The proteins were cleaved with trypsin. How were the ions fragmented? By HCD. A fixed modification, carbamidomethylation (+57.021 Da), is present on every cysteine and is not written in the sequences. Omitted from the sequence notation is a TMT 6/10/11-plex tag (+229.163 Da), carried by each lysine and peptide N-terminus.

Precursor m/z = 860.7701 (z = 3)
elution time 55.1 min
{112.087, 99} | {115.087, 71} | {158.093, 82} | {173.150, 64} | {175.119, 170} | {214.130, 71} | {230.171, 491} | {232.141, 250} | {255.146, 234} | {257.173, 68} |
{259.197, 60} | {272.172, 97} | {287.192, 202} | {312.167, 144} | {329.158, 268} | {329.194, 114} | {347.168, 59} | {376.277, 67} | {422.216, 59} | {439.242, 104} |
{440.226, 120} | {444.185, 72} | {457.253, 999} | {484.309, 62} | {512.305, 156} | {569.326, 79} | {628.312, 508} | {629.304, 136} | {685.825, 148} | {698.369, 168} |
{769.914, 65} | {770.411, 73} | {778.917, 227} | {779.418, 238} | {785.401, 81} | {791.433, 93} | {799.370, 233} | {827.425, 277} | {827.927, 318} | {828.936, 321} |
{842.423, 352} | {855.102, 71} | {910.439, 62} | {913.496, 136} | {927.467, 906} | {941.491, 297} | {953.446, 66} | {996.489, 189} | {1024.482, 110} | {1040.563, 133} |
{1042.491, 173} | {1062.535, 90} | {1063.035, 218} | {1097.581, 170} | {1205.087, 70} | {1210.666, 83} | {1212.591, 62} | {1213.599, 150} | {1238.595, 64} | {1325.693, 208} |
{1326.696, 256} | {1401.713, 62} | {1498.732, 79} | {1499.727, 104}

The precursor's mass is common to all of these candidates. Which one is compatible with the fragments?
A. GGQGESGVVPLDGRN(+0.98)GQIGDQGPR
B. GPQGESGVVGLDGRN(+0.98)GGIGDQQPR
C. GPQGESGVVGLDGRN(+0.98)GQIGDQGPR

Choice C (GPQGESGVVGLDGRN(+0.98)GQIGDQGPR). Tally of matched b and y ions: 16 for A, 19 for B and 23 for C.

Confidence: 0.99
Annotated peaks:
| m/z | ion |
|---|---|
| 112.09 | Imm-R-NH3 |
| 158.09 | y(1)-NH3 |
| 175.12 | y(1) |
| 214.13 | GR internal |
| 230.17 | intact tag |
| 255.15 | y(2)-NH3 |
| 259.20 | a(1) |
| 272.17 | y(2) |
| 287.19 | b(1) |
| 312.17 | y(3)-NH3 |
| 329.16 | DGR internal |
| 329.19 | y(3) |
| 439.24 | y(4)-H2O |
| 440.23 | y(4)-NH3 |
| 444.19 | DGRN(+0.98) internal |
| 457.25 | y(4) |
| 484.31 | a(3) |
| 512.31 | b(3) |
| 569.33 | b(4) |
| 628.31 | y(12)^2+ |
| 629.30 | y(6) |
| 685.83 | y(13)^2+ |
| 698.37 | b(5) |
| 769.91 | b(14)^2+ |
| 770.41 | b(14)^2+ M+1 |
| 785.40 | b(6) |
| 827.43 | b(15)^2+ |
| 827.93 | b(15)^2+ M+1 |
| 842.42 | b(7) |
| 855.10 | p-NH3^3+ |
| 910.44 | y(9)-NH3 |
| 913.50 | a(8) |
| 927.47 | y(9) |
| 941.49 | b(8) |
| 1024.48 | y(10)-H2O |
| 1040.56 | b(9) |
| 1042.49 | y(10) |
| 1062.54 | b(20)^2+ |
| 1063.04 | b(20)^2+ M+1 |
| 1097.58 | b(10) |
| 1210.67 | b(11) |
| 1238.60 | y(12)-NH3 |
| 1325.69 | b(12) |
| 1326.70 | b(12) M+1 |